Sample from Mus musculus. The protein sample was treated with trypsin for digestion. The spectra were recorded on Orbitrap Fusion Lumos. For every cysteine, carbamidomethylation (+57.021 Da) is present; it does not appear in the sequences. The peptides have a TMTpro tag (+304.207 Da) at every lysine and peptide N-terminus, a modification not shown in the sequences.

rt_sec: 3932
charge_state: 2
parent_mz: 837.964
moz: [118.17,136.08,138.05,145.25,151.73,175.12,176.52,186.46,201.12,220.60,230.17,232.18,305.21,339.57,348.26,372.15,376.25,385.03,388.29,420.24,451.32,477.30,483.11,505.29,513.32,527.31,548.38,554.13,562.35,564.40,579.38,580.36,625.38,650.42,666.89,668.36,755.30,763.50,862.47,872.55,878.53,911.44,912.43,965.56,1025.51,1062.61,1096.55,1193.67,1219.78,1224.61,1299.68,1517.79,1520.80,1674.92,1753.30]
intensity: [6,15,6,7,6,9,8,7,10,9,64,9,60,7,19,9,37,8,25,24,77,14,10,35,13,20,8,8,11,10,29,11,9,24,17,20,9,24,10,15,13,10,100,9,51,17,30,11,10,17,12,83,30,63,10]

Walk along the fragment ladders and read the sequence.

Neutral mass 1673.913 Da (precursor m/z 837.964, 2+).

In the y series, reading runs from the C-terminus and begins at water plus a proton (19.018):
y1 451.32: +432.30 = K(+304.21)
y2 579.38: +128.06 = Q
y3 650.42: +71.04 = A
y4 763.50: +113.08 = L/I
y5 878.53: +115.03 = D
y(n) 1299.68: +421.15 = an unassigned stretch
Whole peptide (MH+) minus the last y ion: 375.24 = A with the terminal +304.21

b ladder, starting at 1.007 for a proton, read from the N-terminus:
b1 376.25: +375.24 = A with the terminal +304.21
b2 505.29: +129.04 = a gap consistent with E
b3 668.36: +163.07 = Y
b5 912.43: +244.07 = a gap, perhaps D + E, or M(+15.99) + P
b6 1025.51: +113.08 = L/I
b7 1096.55: +71.04 = A
b8 1224.61: +128.06 = Q
Difference between MH+ less water and the last b ion: 432.30 = K(+304.21)

Across the two ladders, b 668.36 to the complement of y 878.53: 129.04 = E

Sequence with mass gaps: A[gap 129.04]YEDLAQK. L stands for leucine or isoleucine, which have the same mass.

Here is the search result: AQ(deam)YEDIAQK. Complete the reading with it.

Q(deam) accounts for the 129.04 gap (calc. 129.043).
Its calculated mass is 1673.912 Da, and the precursor gives 1673.913.

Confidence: 0.99
Fragment annotation:
ion	m/z
Imm-Y	136.08
intact tag	305.21
a1	348.26
b1	376.25
y1	451.32
a2	477.30
b2	505.29
y2-NH3	562.35
y2	579.38
y3	650.42
b3	668.36
y4	763.50
y5	878.53
b5	912.43
b6	1025.51
b7	1096.55
b8	1224.61
y8	1299.68
p	1674.92